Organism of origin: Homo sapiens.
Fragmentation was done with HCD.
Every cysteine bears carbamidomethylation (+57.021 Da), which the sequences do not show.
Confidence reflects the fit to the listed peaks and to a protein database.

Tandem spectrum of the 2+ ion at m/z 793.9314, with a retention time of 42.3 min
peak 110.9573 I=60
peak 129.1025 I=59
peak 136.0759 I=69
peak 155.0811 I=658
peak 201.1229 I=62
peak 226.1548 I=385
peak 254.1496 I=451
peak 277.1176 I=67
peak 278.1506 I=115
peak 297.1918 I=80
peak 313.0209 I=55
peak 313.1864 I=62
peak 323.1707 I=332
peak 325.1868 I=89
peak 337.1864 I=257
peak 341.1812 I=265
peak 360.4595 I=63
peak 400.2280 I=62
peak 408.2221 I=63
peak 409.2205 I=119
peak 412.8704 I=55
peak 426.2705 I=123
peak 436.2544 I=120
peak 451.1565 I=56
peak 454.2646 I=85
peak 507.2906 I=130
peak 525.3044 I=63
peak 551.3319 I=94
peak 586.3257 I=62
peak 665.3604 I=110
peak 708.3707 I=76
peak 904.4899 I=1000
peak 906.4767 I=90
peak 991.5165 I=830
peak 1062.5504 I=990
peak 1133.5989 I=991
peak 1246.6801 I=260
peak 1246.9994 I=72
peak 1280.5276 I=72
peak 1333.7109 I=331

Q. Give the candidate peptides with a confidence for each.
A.
- PGVSLAASPVVAEYAR	99%

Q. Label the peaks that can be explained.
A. 136.0759 (immonium Y), 155.0811 (b2), 201.1229 (internal SL), 226.1548 (a3), 254.1496 (b3), 313.1864 (a4), 323.1707 (b4-H2O), 341.1812 (b4), 409.2205 (y3), 426.2705 (a5), 436.2544 (b5-H2O), 454.2646 (b5), 507.2906 (b6-H2O), 525.3044 (b6), 665.3604 (b8-H2O), 708.3707 (y6), 904.4899 (y8), 991.5165 (y9), 1062.5504 (y10), 1133.5989 (y11), 1246.6801 (y12), 1333.7109 (y13)

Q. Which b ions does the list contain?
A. b2, b3, b4, b5 and b6.